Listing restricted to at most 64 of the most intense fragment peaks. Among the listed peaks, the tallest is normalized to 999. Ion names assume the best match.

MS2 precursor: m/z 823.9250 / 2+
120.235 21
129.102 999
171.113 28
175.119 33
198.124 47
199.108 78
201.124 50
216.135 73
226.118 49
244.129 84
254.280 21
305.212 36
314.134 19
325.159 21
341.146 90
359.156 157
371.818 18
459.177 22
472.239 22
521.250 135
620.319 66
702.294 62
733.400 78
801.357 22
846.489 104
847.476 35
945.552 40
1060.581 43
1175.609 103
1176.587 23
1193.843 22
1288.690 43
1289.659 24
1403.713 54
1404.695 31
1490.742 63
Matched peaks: 129.102 is a1 | 175.119 is y1 | 216.135 is a2 | 226.118 is b2-H2O | 244.129 is b2 | 341.146 is b3-H2O | 359.156 is b3 | 472.239 is b4 | 521.250 is y5 | 620.319 is y6 | 702.294 is b6 | 733.400 is y7 | 801.357 is b7 | 846.489 is y8 | 945.552 is y9 | 1060.581 is y10 | 1175.609 is y11 | 1288.690 is y12 | 1403.713 is y13 | 1490.742 is y14
Best match: [+57.0215]-VSDIDDVILVGGMTR
Confidence in the match: 85%
Modifications: carbamidomethylation on the N-terminus; Molecular formula: C69H119N19O25S; Theoretical neutral mass: 1645.8345 Da; Share of listed intensity explained: 82%; From protein: Chaperone protein DnaK (dnaK, Q0K757); Location: 332-346; Protein's organism: Cupriavidus necator

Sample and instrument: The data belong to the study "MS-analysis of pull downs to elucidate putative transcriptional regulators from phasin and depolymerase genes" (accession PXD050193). Sample species: Cupriavidus necator H16. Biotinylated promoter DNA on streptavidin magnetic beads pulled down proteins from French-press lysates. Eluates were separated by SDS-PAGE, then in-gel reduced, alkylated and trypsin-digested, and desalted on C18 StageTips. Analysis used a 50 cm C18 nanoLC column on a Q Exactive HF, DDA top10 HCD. Recorded for this sample: strain: Re2058/pCB113 (derived from H16); material: promoter pull-down eluate from crude protein extract; medium: mineral salts medium with canola oil and urea; treatment: promoter DNA pull-down. Proteins were proteolysed with trypsin. Instrument for these spectra: Q Exactive HF. Charge deconvolution was applied to those fragments whose charge was readable.